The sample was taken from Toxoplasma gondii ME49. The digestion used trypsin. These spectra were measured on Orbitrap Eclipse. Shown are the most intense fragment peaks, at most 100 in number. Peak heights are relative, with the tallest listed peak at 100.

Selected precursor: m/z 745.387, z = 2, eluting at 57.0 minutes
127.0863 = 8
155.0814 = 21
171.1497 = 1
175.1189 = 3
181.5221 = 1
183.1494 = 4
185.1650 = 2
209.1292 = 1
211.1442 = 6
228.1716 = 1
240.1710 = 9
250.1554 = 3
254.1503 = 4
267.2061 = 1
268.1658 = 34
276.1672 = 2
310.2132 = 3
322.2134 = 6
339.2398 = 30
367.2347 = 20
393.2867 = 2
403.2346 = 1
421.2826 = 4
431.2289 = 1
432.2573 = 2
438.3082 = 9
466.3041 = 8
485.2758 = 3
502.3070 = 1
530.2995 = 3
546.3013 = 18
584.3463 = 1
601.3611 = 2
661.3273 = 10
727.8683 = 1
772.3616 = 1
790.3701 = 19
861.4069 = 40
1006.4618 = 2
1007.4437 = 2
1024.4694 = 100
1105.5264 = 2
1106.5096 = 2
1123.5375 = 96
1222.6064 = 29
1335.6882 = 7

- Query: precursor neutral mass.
  A neutral mass of 1488.759 Da follows from (m/z − 1.00728) × 2.

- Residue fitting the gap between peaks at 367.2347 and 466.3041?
  The gap is 99.0694, which matches valine (V), residue mass 99.0684.

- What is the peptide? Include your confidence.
  GPLVVYAEDNGVTR
Chance of being right: 0.99
Lower-ranked matches: nothing close

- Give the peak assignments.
  - a2, 127.0863
- b2, 155.0814
- y1, 175.1189
- PL-CO internal, 183.1494
- PL internal, 211.1442
- a3, 240.1710
- b3-H2O, 250.1554
- b3, 268.1658
- y2, 276.1672
- PLV internal, 310.2132
- a4, 339.2398
- b4, 367.2347
- y4, 432.2573
- a5, 438.3082
- b5, 466.3041
- y5, 546.3013
- y6, 661.3273
- y7-H2O, 772.3616
- y7, 790.3701
- y8, 861.4069
- y9-H2O, 1006.4618
- y9-NH3, 1007.4437
- y9, 1024.4694
- y10-H2O, 1105.5264
- y10-NH3, 1106.5096
- y10, 1123.5375
- y11, 1222.6064
- y12, 1335.6882

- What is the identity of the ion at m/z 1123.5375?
  mz=1123.5375; ion=y10; description=the last 10 residues (VYAEDNGVTR), charge 1+

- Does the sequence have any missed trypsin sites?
  None present.